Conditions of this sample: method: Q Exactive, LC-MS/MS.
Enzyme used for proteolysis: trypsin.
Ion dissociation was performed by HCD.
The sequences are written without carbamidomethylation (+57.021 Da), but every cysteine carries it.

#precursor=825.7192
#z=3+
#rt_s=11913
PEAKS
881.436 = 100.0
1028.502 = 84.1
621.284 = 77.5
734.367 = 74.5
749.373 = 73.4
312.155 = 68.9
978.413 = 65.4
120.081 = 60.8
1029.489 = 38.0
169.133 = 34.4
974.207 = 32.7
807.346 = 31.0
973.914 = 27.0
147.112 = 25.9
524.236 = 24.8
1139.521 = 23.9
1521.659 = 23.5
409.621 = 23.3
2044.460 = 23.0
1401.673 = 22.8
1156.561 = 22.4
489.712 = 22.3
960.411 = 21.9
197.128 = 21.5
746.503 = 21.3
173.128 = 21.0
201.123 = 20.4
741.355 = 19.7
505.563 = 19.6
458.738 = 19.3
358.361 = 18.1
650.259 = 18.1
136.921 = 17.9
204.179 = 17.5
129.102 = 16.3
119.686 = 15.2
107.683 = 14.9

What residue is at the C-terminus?
Lysine (K).

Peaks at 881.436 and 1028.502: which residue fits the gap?
Between the peaks lies a gap of 147.066, matching phenylalanine (F), for which the residue mass is 147.068.

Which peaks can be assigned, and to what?
120.081 (immonium F); 129.102 (y1-H2O); 147.112 (y1); 169.133 (a2); 197.128 (b2); 312.155 (b3); 524.236 (b5); 621.284 (y6); 734.367 (y7); 749.373 (y13^2); 807.346 (b8); 881.436 (y8); 960.411 (b10-H2O); 978.413 (b10); 1028.502 (y9); 1139.521 (y10-NH3); 1156.561 (y10)

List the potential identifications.
PVDPDGPENGPPFQFFLDNSASK (prob. 99%)

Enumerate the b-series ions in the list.
b2, b3, b5, b8 and b10.

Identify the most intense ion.
It is y8 at m/z 881.436: the last 8 residues (FLDNSASK), charge 1+.

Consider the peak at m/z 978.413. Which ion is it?
The peak at m/z 978.413 comes from b10, that is, the first 10 residues (PVDPDGPENG), charge 1+.

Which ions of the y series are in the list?
y1, y6, y7, y8, y9, y10 and y13.